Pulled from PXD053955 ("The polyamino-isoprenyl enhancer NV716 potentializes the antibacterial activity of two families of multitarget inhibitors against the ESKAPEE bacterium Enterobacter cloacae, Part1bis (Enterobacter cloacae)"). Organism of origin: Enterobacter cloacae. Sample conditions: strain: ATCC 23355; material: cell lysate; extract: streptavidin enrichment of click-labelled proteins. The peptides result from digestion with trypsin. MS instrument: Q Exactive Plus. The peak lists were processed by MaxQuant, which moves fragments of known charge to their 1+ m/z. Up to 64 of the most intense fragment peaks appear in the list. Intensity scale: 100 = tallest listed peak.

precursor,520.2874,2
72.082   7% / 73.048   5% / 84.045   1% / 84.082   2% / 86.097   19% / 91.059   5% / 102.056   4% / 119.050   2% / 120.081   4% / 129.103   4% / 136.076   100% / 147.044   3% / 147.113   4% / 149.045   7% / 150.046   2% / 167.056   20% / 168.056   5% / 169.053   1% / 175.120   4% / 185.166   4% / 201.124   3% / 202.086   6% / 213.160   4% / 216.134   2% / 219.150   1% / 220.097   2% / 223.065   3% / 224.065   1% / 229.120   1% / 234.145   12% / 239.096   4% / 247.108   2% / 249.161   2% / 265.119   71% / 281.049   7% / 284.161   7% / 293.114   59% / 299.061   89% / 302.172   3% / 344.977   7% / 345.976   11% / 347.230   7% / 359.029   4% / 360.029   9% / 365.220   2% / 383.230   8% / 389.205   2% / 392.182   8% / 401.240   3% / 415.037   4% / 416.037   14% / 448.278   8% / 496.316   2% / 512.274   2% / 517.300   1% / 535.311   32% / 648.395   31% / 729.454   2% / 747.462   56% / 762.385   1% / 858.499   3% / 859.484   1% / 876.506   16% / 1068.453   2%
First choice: YEVISTLSK
Probability: 99%
Mods: none
Elemental formula: C47H78N10O16
Calculated mass: 1038.5597 Da
Share of listed intensity explained: 67%
Cleavages seen: 8 of 8
Protein match: Protein translocase subunit SecA (secA, A0A6S5JML9)
Taxon: Enterobacter cloacae
Neutral mass: 1038.560 Da
Ion assignments: 147.11 is y(1) | 234.15 is y(2) | 347.23 is y(3) | 448.28 is y(4) | 535.31 is y(5) | 648.40 is y(6) | 747.46 is y(7) | 876.51 is y(8) | 293.11 is b(2) | 392.18 is b(3) | 129.10 is y(1)-H2O | 216.13 is y(2)-H2O | 517.30 is y(5)-H2O | 729.45 is y(7)-H2O | 858.50 is y(8)-H2O | 859.48 is y(8)-NH3 | 265.12 is a(2) | 185.17 is int VI-CO | 201.12 is int IS | 213.16 is int VI | 229.12 is int EV | 284.16 is int IST-H2O | 302.17 is int IST | 389.21 is int STLS | 401.24 is int VIST | 72.08 is imm(V) | 84.05 is imm(E-H2O) | 84.08 is imm(K-NH3) | 86.10 is imm(L/I) | 102.06 is imm(E) | 136.08 is imm(Y)